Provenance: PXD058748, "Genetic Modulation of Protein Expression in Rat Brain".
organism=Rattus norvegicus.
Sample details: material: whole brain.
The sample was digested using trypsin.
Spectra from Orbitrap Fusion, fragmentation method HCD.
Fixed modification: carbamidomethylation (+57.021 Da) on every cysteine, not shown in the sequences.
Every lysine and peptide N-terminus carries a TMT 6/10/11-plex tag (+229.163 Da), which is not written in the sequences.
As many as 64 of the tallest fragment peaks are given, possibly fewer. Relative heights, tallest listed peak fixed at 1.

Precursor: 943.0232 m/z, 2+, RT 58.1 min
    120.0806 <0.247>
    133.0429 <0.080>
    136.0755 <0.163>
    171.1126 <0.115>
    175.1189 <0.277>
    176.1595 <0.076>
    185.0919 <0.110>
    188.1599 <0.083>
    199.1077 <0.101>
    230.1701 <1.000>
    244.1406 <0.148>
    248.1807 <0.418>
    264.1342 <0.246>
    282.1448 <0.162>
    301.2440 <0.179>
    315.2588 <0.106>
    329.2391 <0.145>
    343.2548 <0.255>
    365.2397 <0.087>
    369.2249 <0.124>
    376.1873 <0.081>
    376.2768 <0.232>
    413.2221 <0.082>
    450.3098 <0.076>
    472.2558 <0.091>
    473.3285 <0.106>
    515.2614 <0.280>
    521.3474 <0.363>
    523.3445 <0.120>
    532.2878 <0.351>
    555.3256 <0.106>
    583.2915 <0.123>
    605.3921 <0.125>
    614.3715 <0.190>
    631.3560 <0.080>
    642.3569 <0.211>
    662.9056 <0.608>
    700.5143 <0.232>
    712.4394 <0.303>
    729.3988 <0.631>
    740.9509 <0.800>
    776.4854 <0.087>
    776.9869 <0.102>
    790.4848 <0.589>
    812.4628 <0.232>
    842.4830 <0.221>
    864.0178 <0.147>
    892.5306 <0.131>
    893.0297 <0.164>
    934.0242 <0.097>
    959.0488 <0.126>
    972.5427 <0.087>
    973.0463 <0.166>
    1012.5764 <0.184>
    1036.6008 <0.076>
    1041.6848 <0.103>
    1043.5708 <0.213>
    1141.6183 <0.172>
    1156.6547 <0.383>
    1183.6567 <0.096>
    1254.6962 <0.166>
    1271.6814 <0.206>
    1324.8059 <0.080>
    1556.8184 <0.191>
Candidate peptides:
1. VGLDDLPLMAVPPYR (99%)
PTMs: only the fixed ones
Error: -3.4 ppm
Explained intensity: 37%
Source protein: Tetratricopeptide repeat protein 7B (Ttc7b, A0A8I6A7F1)
Organism: Rattus norvegicus
Measured neutral mass: 1884.032 Da
Residues the ladder does not order: G2-D4, P7-M9, P12-Y14
Assignments: 136.0755 -> immonium Y, 175.1189 -> y1+, 230.1701 -> whole tag, 301.2440 -> a1+, 329.2391 -> b1+, 413.2221 -> int(PLMA), 515.2614 -> y4-NH3+, 532.2878 -> y4+, 614.3715 -> b4+, 631.3560 -> y5+, 729.3988 -> b5+, 842.4830 -> b6+, 934.0242 -> precursor-H2O++, 1043.5708 -> y9+, 1156.6547 -> y10+, 1183.6567 -> b9+, 1254.6962 -> b10+, 1271.6814 -> y11+, 1556.8184 -> y14+